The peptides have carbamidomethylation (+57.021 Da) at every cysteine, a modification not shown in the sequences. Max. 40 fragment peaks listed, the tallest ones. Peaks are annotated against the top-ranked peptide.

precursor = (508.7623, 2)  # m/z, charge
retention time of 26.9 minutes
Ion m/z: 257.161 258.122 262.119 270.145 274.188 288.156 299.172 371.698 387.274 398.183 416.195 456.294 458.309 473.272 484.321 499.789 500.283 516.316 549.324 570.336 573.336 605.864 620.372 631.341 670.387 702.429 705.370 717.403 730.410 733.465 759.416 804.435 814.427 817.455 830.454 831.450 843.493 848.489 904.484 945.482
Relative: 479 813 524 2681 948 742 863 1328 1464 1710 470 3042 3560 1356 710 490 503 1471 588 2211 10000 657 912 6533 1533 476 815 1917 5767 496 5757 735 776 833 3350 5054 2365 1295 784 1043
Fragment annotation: [(257.161, "y2-NH3"), (274.188, "y2"), (371.698, "y6-NH3++"), (387.274, "y3"), (458.309, "y4"), (573.336, "y5"), (759.416, "y6"), (830.454, "y7"), (945.482, "y8")]
Candidate sequences:
1. ADAWDALVR (99%)
Matched intensity: 36%
Cleavages seen: 7 of 8
Protein match: Gamma-glutamylcyclotransferase (MXAN_5694, Q1D0J1)
Protein positions: 101-109
Observed mass: 1015.510 Da
Peptide ends: one end was not made by the enzyme
Order taken from the database: V8-R9

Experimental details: Source species: Myxococcus xanthus DK 1622. Enzyme used for proteolysis: trypsin. Run on Orbitrap Exploris 480, fragmented with HCD.